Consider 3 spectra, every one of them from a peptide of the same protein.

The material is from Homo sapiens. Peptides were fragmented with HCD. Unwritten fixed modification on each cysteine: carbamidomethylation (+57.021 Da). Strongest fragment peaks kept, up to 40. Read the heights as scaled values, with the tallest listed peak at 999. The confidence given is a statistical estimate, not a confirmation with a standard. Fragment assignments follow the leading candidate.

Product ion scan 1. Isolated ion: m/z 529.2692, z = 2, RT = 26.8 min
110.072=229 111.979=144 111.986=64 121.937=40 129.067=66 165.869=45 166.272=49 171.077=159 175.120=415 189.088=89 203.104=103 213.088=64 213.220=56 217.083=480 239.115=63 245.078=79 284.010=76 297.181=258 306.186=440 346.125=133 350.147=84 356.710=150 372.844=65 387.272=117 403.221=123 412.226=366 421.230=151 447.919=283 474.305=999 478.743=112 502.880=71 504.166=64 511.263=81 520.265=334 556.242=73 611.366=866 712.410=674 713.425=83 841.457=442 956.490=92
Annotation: {"175.120": "y1", "387.272": "y3", "474.305": "y4", "611.366": "y5", "306.186": "y5++", "712.410": "y6", "356.710": "y6++", "841.457": "y7", "421.230": "y7++", "956.490": "y8", "478.743": "y8++", "217.083": "b2", "346.125": "b3", "297.181": "y5-H2O++", "412.226": "y7-H2O++", "189.088": "a2", "520.265": "parent-H2O++", "239.115": "int. TH", "245.078": "int. DE", "110.072": "immonium H"}
Peptide call: TDETHSLVR
P(correct): 0.99
Competing matches: nothing close

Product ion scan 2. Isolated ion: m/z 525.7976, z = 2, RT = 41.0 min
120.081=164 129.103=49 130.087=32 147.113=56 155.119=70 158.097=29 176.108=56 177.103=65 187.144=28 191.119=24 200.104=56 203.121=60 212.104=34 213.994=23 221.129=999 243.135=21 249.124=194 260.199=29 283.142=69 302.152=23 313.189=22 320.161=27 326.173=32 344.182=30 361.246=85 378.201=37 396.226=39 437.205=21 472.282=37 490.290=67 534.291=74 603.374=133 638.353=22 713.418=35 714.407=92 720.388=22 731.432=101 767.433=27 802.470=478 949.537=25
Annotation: {"147.113": "y1", "260.199": "y2", "361.246": "y3", "490.290": "y4", "603.374": "y5", "731.432": "y6", "802.470": "y7", "949.537": "y8", "249.124": "b2", "320.161": "b3", "129.103": "y1-H2O", "130.087": "y1-NH3", "472.282": "y4-H2O", "713.418": "y6-H2O", "714.407": "y6-NH3", "302.152": "b3-H2O", "221.129": "a2", "200.104": "int. AQ", "243.135": "int. LE", "313.189": "int. AQL", "326.173": "int. LET-H2O", "344.182": "int. LET", "120.081": "immonium F"}
Peptide call: TFAQLETLK
P(correct): 0.99
Competing matches: nothing close

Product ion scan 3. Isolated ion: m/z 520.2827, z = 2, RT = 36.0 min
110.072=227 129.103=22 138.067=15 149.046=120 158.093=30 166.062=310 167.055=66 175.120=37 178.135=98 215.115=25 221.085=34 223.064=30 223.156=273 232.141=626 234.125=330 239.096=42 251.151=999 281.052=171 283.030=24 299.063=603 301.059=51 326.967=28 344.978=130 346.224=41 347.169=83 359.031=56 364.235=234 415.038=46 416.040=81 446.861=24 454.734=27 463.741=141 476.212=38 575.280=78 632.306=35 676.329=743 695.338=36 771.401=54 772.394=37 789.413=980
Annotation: {"175.120": "y1", "232.141": "y2", "347.169": "y3", "476.212": "y4", "575.280": "y5", "676.329": "y6", "789.413": "y7", "463.741": "y8++", "251.151": "b2", "364.235": "b3", "158.093": "y1-NH3", "215.115": "y2-NH3", "771.401": "y7-H2O", "772.394": "y7-NH3", "454.734": "y8-H2O++", "346.224": "b3-H2O", "223.156": "a2", "110.072": "immonium H"}
Peptide call: IHITVEDGR
P(correct): 0.99
Competing matches: nothing close

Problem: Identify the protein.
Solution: Outer dynein arm-docking complex subunit 3 (ODAD3, A5D8V7).

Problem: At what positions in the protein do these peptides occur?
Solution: TDETHSLVR (368-376), TFAQLETLK (384-392), IHITVEDGR (474-482).

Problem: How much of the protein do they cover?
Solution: The coverage comes to 27 of 595 residues, or 5%.